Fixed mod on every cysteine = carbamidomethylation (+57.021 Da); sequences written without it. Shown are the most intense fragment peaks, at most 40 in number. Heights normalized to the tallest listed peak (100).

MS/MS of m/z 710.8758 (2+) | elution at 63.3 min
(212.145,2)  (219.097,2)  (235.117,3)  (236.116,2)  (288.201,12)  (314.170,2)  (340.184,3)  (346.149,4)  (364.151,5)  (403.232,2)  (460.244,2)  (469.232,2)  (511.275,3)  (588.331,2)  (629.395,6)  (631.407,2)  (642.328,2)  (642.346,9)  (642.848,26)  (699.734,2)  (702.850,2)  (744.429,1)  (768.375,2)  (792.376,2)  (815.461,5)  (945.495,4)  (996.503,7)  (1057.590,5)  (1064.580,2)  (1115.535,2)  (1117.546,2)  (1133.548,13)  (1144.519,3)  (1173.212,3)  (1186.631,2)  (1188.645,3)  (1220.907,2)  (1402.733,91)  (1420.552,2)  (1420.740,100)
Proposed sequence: HPEIEADLIDLR (confidence 99%)
Mods: none; Theoretical neutral mass: 1419.7358 Da; Matched intensity: 48%; Cleavages seen: 8 of 11; Taxon: Flavobacterium johnsoniae; Observed mass: 1419.737 Da; Order not shown by the fragments: I4-E5, L11-R12
Matched peaks: precursor (1420.740), b10 (1133.548), y2 (288.201), y11^2+ (642.346), y5 (629.395), y7 (815.461), y9 (1057.590), b3-18 (346.149), b2 (235.117), y3 (403.232), y10 (1186.631), b10-18 (1115.535), y6 (744.429)

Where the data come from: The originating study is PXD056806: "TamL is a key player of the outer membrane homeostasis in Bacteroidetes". The specimen is from Flavobacterium johnsoniae. Conditions of this sample: medium: CYE medium. Proteolysis: trypsin. Mass spectrometer used: timsTOF Pro.